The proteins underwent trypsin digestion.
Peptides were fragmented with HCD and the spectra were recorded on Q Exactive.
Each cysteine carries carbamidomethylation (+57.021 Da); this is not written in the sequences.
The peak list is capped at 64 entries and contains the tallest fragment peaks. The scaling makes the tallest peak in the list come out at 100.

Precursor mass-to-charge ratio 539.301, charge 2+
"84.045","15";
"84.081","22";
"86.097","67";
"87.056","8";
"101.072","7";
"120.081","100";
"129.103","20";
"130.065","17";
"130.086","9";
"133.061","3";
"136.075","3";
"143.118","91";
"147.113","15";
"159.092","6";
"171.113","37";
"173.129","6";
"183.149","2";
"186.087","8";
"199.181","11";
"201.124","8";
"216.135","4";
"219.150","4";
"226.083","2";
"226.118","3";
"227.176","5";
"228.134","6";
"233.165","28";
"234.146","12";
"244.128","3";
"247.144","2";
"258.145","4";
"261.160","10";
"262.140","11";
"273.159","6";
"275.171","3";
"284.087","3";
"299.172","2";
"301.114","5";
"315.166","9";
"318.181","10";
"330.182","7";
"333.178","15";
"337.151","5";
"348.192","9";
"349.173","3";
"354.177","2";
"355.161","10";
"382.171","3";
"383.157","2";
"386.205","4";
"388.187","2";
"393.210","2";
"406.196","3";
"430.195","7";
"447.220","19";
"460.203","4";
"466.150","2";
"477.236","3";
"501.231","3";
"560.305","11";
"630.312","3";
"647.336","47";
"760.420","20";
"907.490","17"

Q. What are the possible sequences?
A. AVFLSLNADK (99%)

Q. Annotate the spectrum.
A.
* 147.113 = y1
* 262.140 = y2
* 333.178 = y3
* 447.220 = y4
* 560.305 = y5
* 647.336 = y6
* 760.420 = y7
* 907.490 = y8
* 171.113 = b2
* 318.181 = b3
* 129.103 = y1-H2O
* 130.086 = y1-NH3
* 244.128 = y2-H2O
* 315.166 = y3-H2O
* 430.195 = y4-NH3
* 630.312 = y6-NH3
* 143.118 = a2
* 173.129 = internal-LS-CO
* 186.087 = internal-NA
* 201.124 = internal-LS
* 219.150 = internal-VF-CO
* 228.134 = internal-LN
* 233.165 = internal-FL-CO
* 247.144 = internal-VF
* 261.160 = internal-FL
* 299.172 = internal-LNA
* 301.114 = internal-NAD
* 330.182 = internal-FLS-H2O
* 348.192 = internal-FLS
* 386.205 = internal-SLNA
* 84.081 = K-NH3 immonium
* 86.097 = L/I immonium
* 87.056 = N immonium
* 120.081 = F immonium

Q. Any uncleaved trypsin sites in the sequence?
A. None were missed.

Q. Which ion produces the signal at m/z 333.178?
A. m/z 333.178 is y3: the last 3 residues (ADK), charge 1+.